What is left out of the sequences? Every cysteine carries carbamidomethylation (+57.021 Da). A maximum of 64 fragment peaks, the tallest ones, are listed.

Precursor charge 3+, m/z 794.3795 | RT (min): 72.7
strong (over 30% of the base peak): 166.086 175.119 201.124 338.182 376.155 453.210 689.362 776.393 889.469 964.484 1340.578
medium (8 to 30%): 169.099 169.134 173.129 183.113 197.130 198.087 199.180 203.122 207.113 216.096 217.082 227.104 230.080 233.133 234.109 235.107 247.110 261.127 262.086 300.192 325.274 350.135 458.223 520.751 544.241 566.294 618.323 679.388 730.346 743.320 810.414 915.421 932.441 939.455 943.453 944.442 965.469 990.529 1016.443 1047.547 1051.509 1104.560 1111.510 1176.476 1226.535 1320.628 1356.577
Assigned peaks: {"175.12": "y1 +R", "618.32": "y5", "689.36": "y6 +A", "776.39": "y7 +S", "889.47": "y8 +L", "990.53": "y9 +T", "1047.55": "y10 +G", "1104.56": "y11 +G", "1320.63": "y13 +DT", "261.13": "b2 +M[Oxidation]L", "376.16": "b3 +D", "544.24": "b5 +PA", "932.44": "b9", "197.13": "b2-CH4SO", "233.13": "a2", "198.09": "int TGG-H2O", "216.10": "int TGG", "458.22": "int PATST"}
Candidates:
* M[Oxidation]LDPATSTVEDTGGTLSASQVER 0.99
PTMs: oxidation on M1
Formula: C96H161N27O41S
Monoisotopic mass: 2380.1064 Da
Precursor mass error: +4.3 ppm
Intensity explained: 34%
Cleavages seen: 13 of 22
Organism: Cupriavidus metallidurans

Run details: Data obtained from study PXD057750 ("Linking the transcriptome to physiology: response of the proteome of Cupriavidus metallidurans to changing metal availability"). The biological source of the sample is Cupriavidus metallidurans CH34. Recorded for this sample: medium: Tris-buffered mineral salt medium with sodium gluconate. Proteolytic enzyme: trypsin. MS2 spectra: HCD, acquired on Orbitrap Exploris 480.